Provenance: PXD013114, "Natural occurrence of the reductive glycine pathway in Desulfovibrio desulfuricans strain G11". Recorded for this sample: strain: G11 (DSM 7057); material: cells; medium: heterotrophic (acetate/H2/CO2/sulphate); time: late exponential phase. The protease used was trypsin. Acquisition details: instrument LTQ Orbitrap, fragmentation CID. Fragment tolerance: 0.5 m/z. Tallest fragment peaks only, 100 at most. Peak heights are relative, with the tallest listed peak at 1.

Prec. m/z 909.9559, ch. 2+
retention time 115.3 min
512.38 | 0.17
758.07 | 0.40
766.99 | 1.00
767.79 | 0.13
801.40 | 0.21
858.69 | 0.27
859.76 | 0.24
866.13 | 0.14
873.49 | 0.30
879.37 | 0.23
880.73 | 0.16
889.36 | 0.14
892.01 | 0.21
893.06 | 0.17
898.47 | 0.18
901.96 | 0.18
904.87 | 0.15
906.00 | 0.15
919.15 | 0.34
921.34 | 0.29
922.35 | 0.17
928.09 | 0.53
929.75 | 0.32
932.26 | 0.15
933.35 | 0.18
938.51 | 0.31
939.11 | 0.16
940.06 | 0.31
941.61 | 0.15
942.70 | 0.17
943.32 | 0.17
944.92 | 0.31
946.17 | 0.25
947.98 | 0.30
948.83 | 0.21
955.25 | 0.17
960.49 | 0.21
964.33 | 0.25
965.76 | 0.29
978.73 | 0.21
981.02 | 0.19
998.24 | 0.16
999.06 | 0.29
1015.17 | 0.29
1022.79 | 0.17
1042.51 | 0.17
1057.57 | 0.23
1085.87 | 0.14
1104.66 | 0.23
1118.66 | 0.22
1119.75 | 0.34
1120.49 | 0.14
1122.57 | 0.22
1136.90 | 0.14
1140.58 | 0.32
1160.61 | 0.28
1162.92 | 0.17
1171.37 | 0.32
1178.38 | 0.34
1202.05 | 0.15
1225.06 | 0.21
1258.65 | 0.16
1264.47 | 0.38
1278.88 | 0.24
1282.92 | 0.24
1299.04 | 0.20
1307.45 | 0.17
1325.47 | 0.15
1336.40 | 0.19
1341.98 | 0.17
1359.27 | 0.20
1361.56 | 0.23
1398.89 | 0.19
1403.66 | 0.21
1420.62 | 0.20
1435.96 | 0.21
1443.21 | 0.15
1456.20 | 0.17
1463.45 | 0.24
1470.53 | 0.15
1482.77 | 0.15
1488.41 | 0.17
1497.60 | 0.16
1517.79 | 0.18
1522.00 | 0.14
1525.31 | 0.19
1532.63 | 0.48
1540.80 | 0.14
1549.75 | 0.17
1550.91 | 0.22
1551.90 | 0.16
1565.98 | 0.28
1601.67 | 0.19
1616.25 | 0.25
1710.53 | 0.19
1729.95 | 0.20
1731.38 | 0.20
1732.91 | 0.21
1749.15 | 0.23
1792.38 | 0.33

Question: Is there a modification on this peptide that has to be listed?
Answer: Nope.

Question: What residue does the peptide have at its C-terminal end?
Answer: Lysine, i.e. K.

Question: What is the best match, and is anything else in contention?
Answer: TGQPAGFDVDSLNWIAK [95%]

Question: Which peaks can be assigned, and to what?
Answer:
y14 2+	766.99
y14	1532.63
b9	873.49
y10	1160.61
b11-H2O	1057.57
b15	1601.67
b6	512.38

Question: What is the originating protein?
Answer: ABC transporter substrate-binding protein (Defa_04420, A0ABQ0E5D5), residues 43 to 59.